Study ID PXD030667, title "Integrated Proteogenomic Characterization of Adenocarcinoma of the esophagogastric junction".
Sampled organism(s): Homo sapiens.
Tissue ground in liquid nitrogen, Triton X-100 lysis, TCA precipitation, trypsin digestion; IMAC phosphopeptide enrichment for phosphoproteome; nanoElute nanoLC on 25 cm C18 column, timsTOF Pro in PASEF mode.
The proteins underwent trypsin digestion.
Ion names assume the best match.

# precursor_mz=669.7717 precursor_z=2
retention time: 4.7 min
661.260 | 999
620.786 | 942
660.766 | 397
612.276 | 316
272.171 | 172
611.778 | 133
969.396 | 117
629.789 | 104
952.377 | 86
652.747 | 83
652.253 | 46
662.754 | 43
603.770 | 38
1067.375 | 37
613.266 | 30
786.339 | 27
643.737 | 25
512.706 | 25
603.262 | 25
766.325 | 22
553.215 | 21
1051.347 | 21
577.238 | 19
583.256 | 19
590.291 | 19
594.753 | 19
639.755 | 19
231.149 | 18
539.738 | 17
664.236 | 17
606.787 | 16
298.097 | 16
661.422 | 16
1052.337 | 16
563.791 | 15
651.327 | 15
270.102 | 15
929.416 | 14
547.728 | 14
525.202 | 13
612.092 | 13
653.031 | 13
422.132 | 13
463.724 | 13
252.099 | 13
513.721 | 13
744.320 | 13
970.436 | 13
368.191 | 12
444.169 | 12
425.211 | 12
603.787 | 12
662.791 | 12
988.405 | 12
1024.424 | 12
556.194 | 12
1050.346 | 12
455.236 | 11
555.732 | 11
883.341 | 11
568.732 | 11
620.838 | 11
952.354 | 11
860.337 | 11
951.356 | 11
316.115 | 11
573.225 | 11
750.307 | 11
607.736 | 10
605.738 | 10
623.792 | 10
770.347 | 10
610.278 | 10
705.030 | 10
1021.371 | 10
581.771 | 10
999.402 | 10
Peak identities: 272.171: y2; 553.215: y4; 766.325: y6; 1024.424: y8; 512.706: y8^2; 577.238: y9^2; 605.738: y10^2; 444.169: b4; 573.225: b5; 786.339: b7; 1067.375: b9; 455.236: y4-H3PO4; 463.724: y8-H3PO4^2; 568.732: y9-NH3^2; 556.194: b5-NH3; 883.341: b8-NH3; 969.396: b9-H3PO4; 1050.346: b9-NH3; 620.786: prec-H3PO4^2; 660.766: prec-H2O^2; 661.260: prec-NH3^2; 316.115: int(GEE)
Best match: QGEEEGRNS[Phospho]PR, probability 99%
Precursor error: -5.4 ppm | Backbone bonds with an ion: 7 of 10 | From protein: Nuclear body protein SP140 (SP140, Q13342) | Location: 269-279 | Organism: Homo sapiens | Neutral mass: 1337.529 Da | Residues whose order the peaks leave open: G6-R7, N8-S9, P10-R11